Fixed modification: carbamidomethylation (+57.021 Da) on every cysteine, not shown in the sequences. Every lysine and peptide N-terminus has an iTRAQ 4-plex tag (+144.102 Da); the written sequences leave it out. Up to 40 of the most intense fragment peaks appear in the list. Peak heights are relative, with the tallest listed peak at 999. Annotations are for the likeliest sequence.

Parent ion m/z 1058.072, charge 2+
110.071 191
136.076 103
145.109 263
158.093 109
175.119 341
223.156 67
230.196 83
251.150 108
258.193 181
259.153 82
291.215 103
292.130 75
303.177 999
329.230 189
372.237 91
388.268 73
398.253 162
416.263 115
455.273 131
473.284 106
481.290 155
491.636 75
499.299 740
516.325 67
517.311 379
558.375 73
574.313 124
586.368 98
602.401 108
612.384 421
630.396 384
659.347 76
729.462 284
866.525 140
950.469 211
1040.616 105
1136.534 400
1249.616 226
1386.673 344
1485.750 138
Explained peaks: y1 +R 175.119 | y3 +GA 303.177 | y7 659.347 | y9 +YQ 950.469 | y11 +GE 1136.534 | y12 +L 1249.616 | y13 +H 1386.673 | y14 +V 1485.750 | b1 +L 258.193 | b2 +A 329.230 | b3 +S 416.263 | b4 +T 517.311 | b5 +L 630.396 | b6 +V 729.462 | b7 +H 866.525 | y1-NH3 158.093 | b3-H2O 398.253 | b4-H2O 499.299 | b5-H2O 612.384 | a1 230.196 | a3 388.268 | a5 602.401 | int. HL-CO 223.156 | int. HL 251.150 | int. YQ 292.130 | imm H 110.071 | imm Y 136.076 | tag ion 145.109
Candidate sequences:
#1 LASTLVHLGEYQAAVDGAR (prob. 99%)
Modified residues: only the fixed ones
Elemental formula: C90[13C]3H151N26[15N]O29
Theoretical neutral mass: 2114.1242 Da
Explained intensity: 85%
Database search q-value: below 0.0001
Measured neutral mass: 2114.129 Da
Order taken from the database: G9-E10, Y11-Q12, A13-D16, G17-A18

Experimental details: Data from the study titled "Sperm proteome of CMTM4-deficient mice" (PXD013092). Biological source: Mus musculus. Recorded for this sample: material: sperm; itraq mix: Cmtm4 knockout and wild type. Protease used: trypsin. For these measurements the instrument was Q Exactive.